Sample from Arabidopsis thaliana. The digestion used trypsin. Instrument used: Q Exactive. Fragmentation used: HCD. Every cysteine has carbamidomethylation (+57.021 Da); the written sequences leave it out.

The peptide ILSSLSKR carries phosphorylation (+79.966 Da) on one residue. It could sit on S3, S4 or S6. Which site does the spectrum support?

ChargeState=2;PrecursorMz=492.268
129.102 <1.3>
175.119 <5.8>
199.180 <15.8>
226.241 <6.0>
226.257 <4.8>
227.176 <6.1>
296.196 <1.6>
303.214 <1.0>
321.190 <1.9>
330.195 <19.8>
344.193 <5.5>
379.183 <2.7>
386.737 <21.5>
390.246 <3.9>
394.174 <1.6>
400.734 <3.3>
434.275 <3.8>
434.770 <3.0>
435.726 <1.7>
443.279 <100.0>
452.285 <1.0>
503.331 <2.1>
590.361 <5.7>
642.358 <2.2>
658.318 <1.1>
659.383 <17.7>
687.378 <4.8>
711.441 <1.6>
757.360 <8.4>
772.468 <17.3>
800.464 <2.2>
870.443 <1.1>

So it is S3: ILS[+79.9663]SLSKR. The ion evidence from b3 at 394.174 and y5 at 590.361 matches a modified S3 and not a modification on S4. Modification at S3 explains y3 at 390.246, y4 at 503.331 and y5 at 590.361; modification at S6 does not.

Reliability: very strong, 99%
Fragment matches:
443.279	precursor-H3PO4^2
386.737	y7-H3PO4^2
330.195	y6-H3PO4^2
659.383	y6-H3PO4
772.468	y7-H3PO4
199.180	a2
757.360	y6
227.176	b2
175.119	y1
590.361	y5
390.246	y3
379.183	y6^2
503.331	y4
435.726	y7^2
296.196	b3-H3PO4
394.174	b3
711.441	b7-H3PO4
870.443	y7
303.214	y2